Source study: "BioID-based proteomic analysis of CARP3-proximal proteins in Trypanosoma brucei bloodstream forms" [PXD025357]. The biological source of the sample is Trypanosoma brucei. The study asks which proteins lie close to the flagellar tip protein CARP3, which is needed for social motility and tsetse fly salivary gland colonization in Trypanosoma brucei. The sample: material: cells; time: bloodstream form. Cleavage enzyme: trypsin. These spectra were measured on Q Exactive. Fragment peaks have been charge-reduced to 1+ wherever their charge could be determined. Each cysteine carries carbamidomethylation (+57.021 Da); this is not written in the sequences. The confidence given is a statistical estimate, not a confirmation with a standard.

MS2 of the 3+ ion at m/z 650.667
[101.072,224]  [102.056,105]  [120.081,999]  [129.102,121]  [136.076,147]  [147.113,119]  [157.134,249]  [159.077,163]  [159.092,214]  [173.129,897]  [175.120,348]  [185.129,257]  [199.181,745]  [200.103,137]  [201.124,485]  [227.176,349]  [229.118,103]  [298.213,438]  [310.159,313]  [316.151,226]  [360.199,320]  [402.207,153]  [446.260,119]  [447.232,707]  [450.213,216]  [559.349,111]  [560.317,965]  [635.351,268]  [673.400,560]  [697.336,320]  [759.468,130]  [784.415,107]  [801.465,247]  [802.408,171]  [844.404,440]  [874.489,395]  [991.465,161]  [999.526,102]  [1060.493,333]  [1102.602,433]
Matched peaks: 175.120 y1 +R | 360.199 y4 +GGA | 447.232 y5 +S | 560.317 y6 +L | 673.400 y7 +L | 801.465 y8 +Q | 697.336 b4 | 844.404 b5 +F | 991.465 b6 +F | 1060.493 b7-H2O | 159.077 int. SA | 173.129 int. LS-CO | 199.181 int. LL-CO | 200.103 int. AQ | 201.124 int. LS | 227.176 int. LL | 229.118 int. LD | 101.072 Imm-Q | 120.081 Imm-F
Plausible peptides: {"K[Biotin]NLDFFSAQLLSGGAR": "45%"}